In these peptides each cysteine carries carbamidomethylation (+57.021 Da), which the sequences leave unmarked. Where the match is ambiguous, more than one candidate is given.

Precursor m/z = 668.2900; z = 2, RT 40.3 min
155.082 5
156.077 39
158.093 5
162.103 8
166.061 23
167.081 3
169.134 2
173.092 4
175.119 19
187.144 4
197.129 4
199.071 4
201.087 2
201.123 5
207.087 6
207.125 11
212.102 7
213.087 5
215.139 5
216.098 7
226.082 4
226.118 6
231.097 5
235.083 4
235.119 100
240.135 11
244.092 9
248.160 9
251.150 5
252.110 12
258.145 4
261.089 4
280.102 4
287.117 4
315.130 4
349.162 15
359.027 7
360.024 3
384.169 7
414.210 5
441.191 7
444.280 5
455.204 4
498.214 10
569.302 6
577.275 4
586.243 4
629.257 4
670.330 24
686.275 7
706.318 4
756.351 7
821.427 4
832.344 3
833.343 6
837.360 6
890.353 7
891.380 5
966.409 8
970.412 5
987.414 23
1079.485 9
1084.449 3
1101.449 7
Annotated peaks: y(1) +H = 156.077 | y(2) +M = 287.117 | y(3) +P = 384.169 | y(4) +G = 441.191 | y(5) +G = 498.214 | y(6) +M = 629.257 | y(6) 2+ = 315.130 | y(7) +G = 686.275 | y(8) +F = 833.343 | y(10) +PG = 987.414 | y(11) +N = 1101.449 | b(2) +PH = 235.119 | b(3) +N = 349.162 | a(2) = 207.125 | internal PG = 155.082 | internal NP = 212.102 | internal HN = 252.110
Sequences that fit: {"PHNPGFGMGGPMH": "confident"}
Formula: C58H82N18O15S2; Intensity explained: 48%; Backbone bonds with an ion: 10 of 12; From protein: Interleukin enhancer-binding factor 3 (ILF3, Q12906); Location: 618-630; Observed mass: 1334.565 Da; Residues the ladder does not order: P1-H2, P4-G5

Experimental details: The sample analysed here came from Homo sapiens. Sample conditions: strain: HEK-293; material: cells; method: Q Exactive shotgun LC-MS/MS. Fragmentation technique: HCD.